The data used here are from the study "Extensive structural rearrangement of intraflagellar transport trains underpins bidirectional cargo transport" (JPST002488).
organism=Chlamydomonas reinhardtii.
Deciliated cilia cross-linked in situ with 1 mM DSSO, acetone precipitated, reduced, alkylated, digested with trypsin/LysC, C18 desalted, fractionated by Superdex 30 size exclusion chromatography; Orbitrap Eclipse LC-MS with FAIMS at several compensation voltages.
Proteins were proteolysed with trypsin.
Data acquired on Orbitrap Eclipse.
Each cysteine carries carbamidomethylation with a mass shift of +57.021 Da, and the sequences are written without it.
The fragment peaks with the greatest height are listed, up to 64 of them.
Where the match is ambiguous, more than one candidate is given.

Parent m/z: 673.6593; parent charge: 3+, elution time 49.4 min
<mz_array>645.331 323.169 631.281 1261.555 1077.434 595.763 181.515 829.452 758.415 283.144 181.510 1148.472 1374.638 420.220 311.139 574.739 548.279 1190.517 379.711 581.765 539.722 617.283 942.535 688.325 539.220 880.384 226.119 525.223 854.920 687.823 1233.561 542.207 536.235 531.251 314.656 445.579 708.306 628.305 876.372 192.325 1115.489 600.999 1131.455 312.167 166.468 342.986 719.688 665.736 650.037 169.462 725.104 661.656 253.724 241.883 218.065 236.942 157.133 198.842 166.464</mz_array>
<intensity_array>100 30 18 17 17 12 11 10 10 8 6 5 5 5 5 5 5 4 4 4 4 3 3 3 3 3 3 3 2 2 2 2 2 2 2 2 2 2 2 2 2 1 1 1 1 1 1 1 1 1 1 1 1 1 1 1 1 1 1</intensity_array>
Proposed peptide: FYACKDYEIAIPQTGSR
Est. probability: 0.99
Modified residues: only the fixed ones; Chemical formula: C90H135N23O28S; Monoisotopic mass: 2017.9568 Da; Bonds covered: 8 of 16; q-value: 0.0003; Observed mass: 2017.956 Da
Interpreted peaks: internal PQ at 226.119 | a2 at 283.144 | b2 at 311.139 | y6-17^2 at 314.656 | y6^2 at 323.169 | y7^2 at 379.711 | y4 at 420.220 | y5-17 at 531.251 | internal KDYE at 536.235 | b8^2 at 539.220 | b8^2 iso1 at 539.722 | b4 at 542.207 | y5 at 548.279 | b9^2 at 595.763 | y6-17 at 628.305 | b10^2 at 631.281 | y6 at 645.331 | b11^2 at 687.823 | b11^2 iso1 at 688.325 | y7 at 758.415 | y8 at 829.452 | y15^2 at 854.920 | y9 at 942.535 | b8 at 1077.434 | b9 at 1190.517 | a10 at 1233.561 | b10 at 1261.555 | b11 at 1374.638